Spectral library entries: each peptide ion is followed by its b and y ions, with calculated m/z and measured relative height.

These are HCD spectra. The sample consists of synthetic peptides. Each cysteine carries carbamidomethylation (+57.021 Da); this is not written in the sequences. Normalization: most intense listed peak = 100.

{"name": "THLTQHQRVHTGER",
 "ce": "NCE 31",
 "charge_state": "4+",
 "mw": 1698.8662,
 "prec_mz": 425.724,
 "data": [[175.119,31.4,"y1"],[239.114,100.0,"b2"],[361.183,35.1,"y3"],[373.864,29.8,"y9^3+"],[427.733,21.6,"y7^2+"],[450.232,39.4,"y11^3+"],[462.231,59.6,"y4"],[487.927,57.8,"y12^3+"],[491.762,73.9,"y8^2+"],[501.765,16.0,"b8^2+"],[560.292,81.3,"y9^2+"],[624.321,63.3,"y10^2+"],[674.845,51.2,"y11^2+"]]}

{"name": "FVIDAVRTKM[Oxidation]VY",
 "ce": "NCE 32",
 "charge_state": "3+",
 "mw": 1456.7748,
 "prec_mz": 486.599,
 "data": [[182.081,51.8,"y1"],[247.144,52.0,"b2"],[281.150,22.1,"y2"],[492.271,19.2,"y8^2+"],[549.784,30.2,"y9^2+"],[606.326,100.0,"y10^2+"],[655.860,19.2,"y11^2+"],[813.429,11.5,"y6"],[983.534,14.6,"y8"],[1098.561,40.1,"y9"]]}

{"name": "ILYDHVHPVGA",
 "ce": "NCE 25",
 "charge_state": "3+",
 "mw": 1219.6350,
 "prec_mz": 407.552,
 "data": [[147.076,20.5,"y2"],[227.175,16.6,"b2"],[343.198,38.5,"y4"],[358.696,15.6,"y7^2+"],[439.730,9.4,"b7^2+"],[488.256,9.4,"b8^2+"],[497.741,67.0,"y9^2+"],[554.283,100.0,"y10^2+"],[831.411,8.9,"y8"],[878.452,15.3,"b7"]]}

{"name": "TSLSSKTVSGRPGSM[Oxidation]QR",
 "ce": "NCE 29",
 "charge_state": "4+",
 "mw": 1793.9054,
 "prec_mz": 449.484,
 "data": [[175.119,6.6,"y1"],[189.087,15.6,"b2"],[424.214,5.3,"y7^2+"],[440.566,7.4,"y12^3+"],[449.241,100.0,"b14^3+"],[469.577,9.6,"y13^3+"],[496.241,35.8,"y9^2+"],[498.588,61.9,"y14^3+"],[536.283,86.0,"y15^3+"],[545.775,15.1,"y10^2+"],[565.293,67.1,"y16^3+"],[596.299,32.3,"y11^2+"],[703.862,9.6,"y13^2+"],[747.378,8.1,"y14^2+"]]}

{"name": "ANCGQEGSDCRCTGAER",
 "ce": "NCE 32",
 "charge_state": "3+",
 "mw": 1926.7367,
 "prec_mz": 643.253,
 "data": [[175.119,6.3,"y1"],[186.087,27.8,"b2"],[346.118,18.2,"b3"],[403.139,7.4,"b4"],[505.219,43.8,"y8^2+"],[606.248,10.2,"y10^2+"],[634.759,81.8,"y11^2+"],[699.280,56.7,"y12^2+"],[763.310,26.7,"y13^2+"],[791.820,100.0,"y14^2+"],[871.836,72.8,"y15^2+"]]}